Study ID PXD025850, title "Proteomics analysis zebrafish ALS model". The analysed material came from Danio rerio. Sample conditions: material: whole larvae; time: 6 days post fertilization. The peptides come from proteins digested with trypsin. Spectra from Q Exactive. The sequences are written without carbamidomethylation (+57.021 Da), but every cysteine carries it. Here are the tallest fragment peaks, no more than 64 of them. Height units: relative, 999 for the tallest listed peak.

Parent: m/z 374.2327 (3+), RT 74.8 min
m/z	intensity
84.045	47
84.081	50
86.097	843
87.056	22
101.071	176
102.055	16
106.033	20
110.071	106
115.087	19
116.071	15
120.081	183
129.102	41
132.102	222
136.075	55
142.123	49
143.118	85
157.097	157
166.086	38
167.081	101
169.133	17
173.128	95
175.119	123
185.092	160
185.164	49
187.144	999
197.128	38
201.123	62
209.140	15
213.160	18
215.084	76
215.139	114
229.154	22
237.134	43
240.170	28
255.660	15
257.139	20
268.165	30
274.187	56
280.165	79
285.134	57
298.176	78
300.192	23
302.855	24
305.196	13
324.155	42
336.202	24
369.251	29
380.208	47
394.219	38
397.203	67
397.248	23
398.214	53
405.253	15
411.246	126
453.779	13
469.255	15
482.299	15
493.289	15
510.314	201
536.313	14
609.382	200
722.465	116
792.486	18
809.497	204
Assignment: TLPSLVVHVR, probability 99%
Chemical formula: C51H89N15O13 | Bonds covered: 8 of 9 | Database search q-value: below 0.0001 | Residues the ladder does not order: T1-L2
Fragment ions: 175.119 y1 | 274.187 y2 | 411.246 y3 | 510.314 y4 | 255.660 y4++ | 609.382 y5 | 305.196 y5++ | 722.465 y6 | 809.497 y7 | 405.253 y7++ | 453.779 y8++ | 302.855 y8+++ | 215.139 b2 | 394.219 y3-NH3 | 493.289 y4-NH3 | 197.128 b2-H2O | 187.144 a2 | 157.097 internal PS-CO | 167.081 internal PS-H2O | 173.128 internal SL-CO | 185.092 internal PS | 185.164 internal LV-CO | 201.123 internal SL | 209.140 internal VH-CO | 213.160 internal LV | 237.134 internal VH | 280.165 internal LPS-H2O | 298.176 internal LPS | 300.192 internal SLV | 336.202 internal VVH | 86.097 imm L/I | 110.071 imm H